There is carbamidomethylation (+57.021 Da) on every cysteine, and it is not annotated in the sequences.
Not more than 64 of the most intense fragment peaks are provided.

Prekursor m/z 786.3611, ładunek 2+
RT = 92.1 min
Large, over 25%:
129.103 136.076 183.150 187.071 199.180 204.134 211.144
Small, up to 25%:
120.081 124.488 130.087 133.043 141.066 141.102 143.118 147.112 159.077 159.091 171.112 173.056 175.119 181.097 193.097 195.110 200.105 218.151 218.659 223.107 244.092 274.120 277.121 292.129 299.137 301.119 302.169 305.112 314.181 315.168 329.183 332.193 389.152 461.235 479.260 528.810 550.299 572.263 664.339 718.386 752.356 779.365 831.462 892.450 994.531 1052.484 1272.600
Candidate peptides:
#1 GEIGYCLDNAFQGK - 0.99
Formula: C68H102N18O23S; Intensity explained: 52%; Stretches of unproven order: G1-E2, I3-Y5
Labelled peaks: {"Imm-Y": 136.076, "b2": 187.071, "y2": 204.134, "y1-18": 129.103, "y3-17": 315.168, "y1": 147.112, "y8": 892.450, "y3": 332.193, "a2": 159.077, "Imm-F": 120.081, "y5": 550.299, "y4": 479.260, "y7": 779.365, "y1-17": 130.087, "internal-IG": 171.112, "y3-18": 314.181, "internal-IG-28": 143.118, "y6": 664.339, "y9": 1052.484, "internal-CL": 274.120, "Imm-C(cam)": 133.043}

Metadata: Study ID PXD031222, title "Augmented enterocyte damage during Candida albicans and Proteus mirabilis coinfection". Organisms in this study: Candida albicans and Proteus mirabilis HI4320. Conditions of this sample: strain: HI4320; medium: KBM cell culture medium; treatment: none (unconditioned medium); time: 5 h. Proteins were subjected to digestion with trypsin. The mass spectrometer used for acquisition was Q Exactive HF.